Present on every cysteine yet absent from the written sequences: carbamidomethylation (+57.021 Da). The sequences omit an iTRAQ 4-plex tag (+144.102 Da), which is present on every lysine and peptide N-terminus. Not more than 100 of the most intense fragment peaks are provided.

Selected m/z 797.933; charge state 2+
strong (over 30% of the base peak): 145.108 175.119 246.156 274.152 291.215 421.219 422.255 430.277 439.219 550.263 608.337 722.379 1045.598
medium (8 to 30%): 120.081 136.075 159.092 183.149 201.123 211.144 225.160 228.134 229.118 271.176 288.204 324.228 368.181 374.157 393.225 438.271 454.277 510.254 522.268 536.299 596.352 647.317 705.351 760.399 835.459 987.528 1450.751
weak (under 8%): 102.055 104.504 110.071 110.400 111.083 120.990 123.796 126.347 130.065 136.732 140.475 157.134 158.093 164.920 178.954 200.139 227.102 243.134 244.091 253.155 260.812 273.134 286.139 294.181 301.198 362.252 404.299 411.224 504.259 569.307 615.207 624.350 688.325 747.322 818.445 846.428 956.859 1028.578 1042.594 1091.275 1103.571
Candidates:
1. EFEPLLNWMK, 99%
Modified residues: only the fixed ones | Molecular formula: C70[13C]6H115N15[15N]2O18S | Calculated monoisotopic mass: 1593.8469 Da | Share of listed intensity explained: 63% | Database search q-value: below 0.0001 | From protein: Endoplasmin (Hsp90b1, P08113) | Location: 614-623 | Species: Mus musculus | Residues the ladder does not order: none
Assignments: y1 (291.215); y2 (422.255); y3 (608.337); y4 (722.379); y5 (835.459); y7 (1045.598); b1 (274.152); b2 (421.219); b3 (550.263); b4 (647.317); b5 (760.399); b7 (987.528); y4-NH3 (705.351); y7-NH3 (1028.578); a1 (246.156); a2 (393.225); a3 (522.268); int. PL-CO (183.149); int. LN-CO (200.139); int. PL (211.144); int. EP (227.102); int. LN (228.134); int. PLL (324.228); int. PLLN (438.271); int. PLLNW (624.350); immonium E (102.055); immonium F (120.081); immonium W (159.092); tag ion (145.108)

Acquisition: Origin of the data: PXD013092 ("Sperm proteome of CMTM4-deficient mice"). This one is from Mus musculus. Digested with trypsin. The data come from Q Exactive.